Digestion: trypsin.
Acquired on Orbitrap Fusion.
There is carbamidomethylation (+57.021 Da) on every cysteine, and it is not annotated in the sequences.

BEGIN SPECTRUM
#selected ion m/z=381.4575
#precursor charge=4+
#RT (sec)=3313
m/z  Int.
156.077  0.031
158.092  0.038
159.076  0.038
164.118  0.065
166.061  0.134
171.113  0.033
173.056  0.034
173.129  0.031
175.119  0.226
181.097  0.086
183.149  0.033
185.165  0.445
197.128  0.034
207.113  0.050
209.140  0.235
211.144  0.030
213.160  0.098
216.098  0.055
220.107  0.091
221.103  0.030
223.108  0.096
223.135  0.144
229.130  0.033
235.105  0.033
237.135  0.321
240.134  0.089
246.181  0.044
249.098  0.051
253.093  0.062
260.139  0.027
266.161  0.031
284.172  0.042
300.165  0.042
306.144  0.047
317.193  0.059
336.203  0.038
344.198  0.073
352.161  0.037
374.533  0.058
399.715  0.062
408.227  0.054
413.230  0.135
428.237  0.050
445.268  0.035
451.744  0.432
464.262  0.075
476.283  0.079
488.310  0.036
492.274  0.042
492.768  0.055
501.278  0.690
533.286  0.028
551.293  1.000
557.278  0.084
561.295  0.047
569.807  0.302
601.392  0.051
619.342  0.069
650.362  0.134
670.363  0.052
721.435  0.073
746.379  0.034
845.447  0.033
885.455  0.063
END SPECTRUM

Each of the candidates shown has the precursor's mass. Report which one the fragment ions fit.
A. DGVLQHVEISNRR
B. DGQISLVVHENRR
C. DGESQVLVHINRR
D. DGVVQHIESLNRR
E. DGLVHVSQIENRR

Candidate E, DGLVHVSQIENRR. Totals of matched b and y ions: 5 for A, 4 for B, 4 for C, 4 for D and 11 for E.

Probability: 0.99
Fragment annotation: y8++ = 501.278; y7++ = 451.744; y9++ = 569.807; y1+ = 175.119; y3++ = 223.135; y10+++ = 413.230; y4-NH3+ = 557.278; y5++ = 344.198; y10++ = 619.342; y7-NH3+ = 885.455; y6-NH3++ = 399.715; y8-NH3++ = 492.768; y6++ = 408.227; y5-NH3+ = 670.363; y3-NH3+ = 428.237; y9-NH3++ = 561.295; y8-H2O++ = 492.274; y1-NH3+ = 158.092; int(VHV) = 336.203; y3+ = 445.268; b2+ = 173.056
Probable second peptide in the scan: LVSFAAR (2+), giving b2+ = 213.160; y3+ = 317.193; y4+ = 464.262; y5+ = 551.293; y6+ = 650.362